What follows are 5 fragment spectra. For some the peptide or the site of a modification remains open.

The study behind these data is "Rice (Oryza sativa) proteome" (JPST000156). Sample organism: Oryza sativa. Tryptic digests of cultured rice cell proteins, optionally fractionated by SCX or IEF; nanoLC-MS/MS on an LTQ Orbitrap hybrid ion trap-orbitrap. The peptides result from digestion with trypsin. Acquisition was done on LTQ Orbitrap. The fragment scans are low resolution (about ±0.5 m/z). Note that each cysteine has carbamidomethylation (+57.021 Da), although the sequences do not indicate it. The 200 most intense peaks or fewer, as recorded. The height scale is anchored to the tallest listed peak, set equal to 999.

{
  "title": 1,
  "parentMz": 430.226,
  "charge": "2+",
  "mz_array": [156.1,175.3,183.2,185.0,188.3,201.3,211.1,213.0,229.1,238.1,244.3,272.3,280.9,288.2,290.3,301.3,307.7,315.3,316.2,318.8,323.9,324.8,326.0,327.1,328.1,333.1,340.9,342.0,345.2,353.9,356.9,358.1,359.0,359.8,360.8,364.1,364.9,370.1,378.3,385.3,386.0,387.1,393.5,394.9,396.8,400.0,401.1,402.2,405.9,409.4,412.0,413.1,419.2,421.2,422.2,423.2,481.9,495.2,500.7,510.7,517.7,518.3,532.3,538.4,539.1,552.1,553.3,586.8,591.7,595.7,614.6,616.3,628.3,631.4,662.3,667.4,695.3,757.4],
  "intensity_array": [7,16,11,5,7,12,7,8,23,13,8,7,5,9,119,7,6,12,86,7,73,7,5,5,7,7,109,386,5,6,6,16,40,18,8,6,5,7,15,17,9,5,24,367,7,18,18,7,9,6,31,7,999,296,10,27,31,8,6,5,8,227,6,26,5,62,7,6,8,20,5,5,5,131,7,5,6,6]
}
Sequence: EVLVEDR [85%]; alternatively none of these [15%]
PTMs: none
Monoisotopic mass: 858.4447 Da
Backbone bonds with an ion: 4 of 6
Residues whose order the peaks leave open: E1-V2, D6-R7
Annotated peaks:
y2 +DR: 290.3
y3 +E: 419.2
y4 +V: 518.3
y5 +L: 631.4
y5^2: 316.2
b2 +EV: 229.1
b3 +L: 342.0
b4-H2O: 423.2
parent-H2O^2: 421.2

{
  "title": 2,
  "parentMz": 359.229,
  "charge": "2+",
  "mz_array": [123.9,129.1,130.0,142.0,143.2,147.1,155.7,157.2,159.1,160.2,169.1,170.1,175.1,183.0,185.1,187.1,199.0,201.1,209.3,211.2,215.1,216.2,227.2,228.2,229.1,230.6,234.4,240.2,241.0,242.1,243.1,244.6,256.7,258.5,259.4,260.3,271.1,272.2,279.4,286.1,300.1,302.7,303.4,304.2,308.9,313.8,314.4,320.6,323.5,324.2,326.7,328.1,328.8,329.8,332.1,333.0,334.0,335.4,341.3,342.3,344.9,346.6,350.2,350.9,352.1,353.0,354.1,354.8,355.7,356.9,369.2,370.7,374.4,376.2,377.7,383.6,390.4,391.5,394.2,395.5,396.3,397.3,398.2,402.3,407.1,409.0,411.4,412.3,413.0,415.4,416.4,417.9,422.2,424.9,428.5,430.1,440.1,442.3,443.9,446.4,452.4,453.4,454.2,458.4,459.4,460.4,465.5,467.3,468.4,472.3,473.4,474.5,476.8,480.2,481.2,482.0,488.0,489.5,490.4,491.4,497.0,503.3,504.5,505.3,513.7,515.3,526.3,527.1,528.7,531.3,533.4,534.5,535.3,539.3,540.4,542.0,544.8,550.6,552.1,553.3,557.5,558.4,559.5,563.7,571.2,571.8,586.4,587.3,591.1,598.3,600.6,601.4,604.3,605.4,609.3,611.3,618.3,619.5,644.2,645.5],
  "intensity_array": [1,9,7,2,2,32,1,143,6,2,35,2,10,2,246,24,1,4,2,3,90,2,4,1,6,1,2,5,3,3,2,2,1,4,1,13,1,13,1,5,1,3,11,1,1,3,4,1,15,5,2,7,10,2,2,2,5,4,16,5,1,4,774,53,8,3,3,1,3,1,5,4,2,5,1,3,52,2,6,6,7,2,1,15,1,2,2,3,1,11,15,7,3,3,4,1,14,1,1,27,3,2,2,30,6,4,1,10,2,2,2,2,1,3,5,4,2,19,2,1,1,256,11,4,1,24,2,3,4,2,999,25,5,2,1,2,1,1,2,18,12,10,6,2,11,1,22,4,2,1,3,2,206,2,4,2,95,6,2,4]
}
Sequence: LASSVLK [75%]; alternatively none of these [25%]
Annotated peaks:
y1 +K: 147.1
y4 +SVL: 446.4
y5 +S: 533.4
y6 +A: 604.3
b2 +LA: 185.1
b5 +SSV: 458.4
y5-H2O: 515.3
y6-H2O: 586.4
a2: 157.2
parent-H2O^2: 350.2
b5 M+1: 459.4
y5 M+1: 534.5
y6-H2O M+1: 587.3
y6 M+1: 605.4

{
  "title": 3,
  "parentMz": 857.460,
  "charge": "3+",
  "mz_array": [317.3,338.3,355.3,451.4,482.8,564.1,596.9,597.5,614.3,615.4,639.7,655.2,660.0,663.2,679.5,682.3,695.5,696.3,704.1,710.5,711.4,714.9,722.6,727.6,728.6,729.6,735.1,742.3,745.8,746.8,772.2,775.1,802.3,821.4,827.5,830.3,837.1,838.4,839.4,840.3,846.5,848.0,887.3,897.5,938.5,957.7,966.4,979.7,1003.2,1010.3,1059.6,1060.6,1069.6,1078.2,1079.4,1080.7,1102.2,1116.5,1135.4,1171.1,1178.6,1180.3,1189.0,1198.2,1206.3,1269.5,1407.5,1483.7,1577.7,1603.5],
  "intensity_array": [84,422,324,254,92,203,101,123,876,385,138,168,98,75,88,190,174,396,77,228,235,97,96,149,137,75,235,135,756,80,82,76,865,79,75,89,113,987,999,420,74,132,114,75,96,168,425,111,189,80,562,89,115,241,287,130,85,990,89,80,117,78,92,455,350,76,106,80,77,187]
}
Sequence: not identified

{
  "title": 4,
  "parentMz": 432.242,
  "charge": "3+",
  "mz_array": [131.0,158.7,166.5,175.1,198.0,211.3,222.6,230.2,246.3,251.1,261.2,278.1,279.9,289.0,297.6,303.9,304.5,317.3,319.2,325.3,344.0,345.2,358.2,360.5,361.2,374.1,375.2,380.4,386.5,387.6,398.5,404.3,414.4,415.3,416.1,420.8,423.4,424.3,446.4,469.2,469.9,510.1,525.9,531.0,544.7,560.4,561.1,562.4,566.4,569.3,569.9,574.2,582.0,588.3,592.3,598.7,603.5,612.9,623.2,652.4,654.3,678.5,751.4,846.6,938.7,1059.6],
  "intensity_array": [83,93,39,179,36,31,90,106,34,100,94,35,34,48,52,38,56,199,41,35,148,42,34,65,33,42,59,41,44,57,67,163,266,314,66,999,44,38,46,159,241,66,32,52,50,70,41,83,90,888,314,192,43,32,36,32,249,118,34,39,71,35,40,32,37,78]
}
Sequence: no confident match

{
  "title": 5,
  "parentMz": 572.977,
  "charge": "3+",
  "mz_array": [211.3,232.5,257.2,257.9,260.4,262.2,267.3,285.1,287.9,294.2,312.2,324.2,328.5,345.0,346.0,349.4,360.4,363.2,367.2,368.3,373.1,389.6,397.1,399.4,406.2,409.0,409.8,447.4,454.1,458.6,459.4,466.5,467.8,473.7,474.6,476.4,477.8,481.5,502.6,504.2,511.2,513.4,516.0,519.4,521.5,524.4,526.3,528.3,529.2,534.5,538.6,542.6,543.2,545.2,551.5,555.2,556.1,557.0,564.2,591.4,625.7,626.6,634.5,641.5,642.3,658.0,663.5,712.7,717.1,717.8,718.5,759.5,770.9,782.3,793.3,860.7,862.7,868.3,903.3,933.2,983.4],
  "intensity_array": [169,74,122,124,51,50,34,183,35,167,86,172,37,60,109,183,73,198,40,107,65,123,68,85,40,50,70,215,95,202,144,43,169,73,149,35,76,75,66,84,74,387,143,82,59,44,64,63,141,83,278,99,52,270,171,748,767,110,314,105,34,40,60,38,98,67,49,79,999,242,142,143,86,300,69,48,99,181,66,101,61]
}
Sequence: no reliable match